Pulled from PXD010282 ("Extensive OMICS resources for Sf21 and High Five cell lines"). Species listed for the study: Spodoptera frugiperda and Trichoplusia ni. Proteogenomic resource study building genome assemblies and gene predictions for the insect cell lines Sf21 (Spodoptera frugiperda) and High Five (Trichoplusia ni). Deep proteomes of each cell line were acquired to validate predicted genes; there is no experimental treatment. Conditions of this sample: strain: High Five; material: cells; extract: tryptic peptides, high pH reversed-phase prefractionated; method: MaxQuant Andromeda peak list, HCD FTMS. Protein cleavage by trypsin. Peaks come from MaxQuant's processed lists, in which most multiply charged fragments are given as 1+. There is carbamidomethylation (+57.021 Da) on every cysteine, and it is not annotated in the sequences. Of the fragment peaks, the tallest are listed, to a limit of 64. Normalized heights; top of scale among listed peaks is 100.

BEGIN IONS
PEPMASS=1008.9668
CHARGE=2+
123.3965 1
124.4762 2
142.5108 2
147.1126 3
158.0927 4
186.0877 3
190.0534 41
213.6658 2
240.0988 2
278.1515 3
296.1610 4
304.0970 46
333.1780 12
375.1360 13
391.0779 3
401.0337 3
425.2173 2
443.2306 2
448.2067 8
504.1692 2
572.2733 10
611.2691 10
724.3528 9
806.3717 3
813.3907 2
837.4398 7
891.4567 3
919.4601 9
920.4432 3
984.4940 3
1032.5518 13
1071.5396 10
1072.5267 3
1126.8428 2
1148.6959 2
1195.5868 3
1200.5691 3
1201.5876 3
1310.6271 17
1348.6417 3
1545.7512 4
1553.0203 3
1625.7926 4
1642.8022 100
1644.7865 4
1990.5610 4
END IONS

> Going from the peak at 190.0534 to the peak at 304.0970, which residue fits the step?
A difference of 114.0436 is observed; it matches asparagine (N), residue mass 114.0429.

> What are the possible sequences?
(ac)-M(ox)NAPPTFESFLLYDGEK - very high, 99%

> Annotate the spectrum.
147.1126 y1, 158.0927 int(NA-CO), 186.0877 int(NA), 190.0534 b1, 240.0988 b2-CH4SO, 278.1515 int(PPT-H2O), 296.1610 int(PPT), 304.0970 b2, 333.1780 y3, 375.1360 b3, 443.2306 int(PPTF), 448.2067 y4, 572.2733 int(PPTFE), 611.2691 y5, 724.3528 y6, 813.3907 y14-NH3++, 837.4398 y7, 1071.5396 y9, 1545.7512 y13, 1625.7926 y14-NH3, 1642.8022 y14

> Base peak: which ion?
m/z 1642.8022 is due to y14, that is, the last 14 residues (PPTFESFLLYDGEK), charge 1+.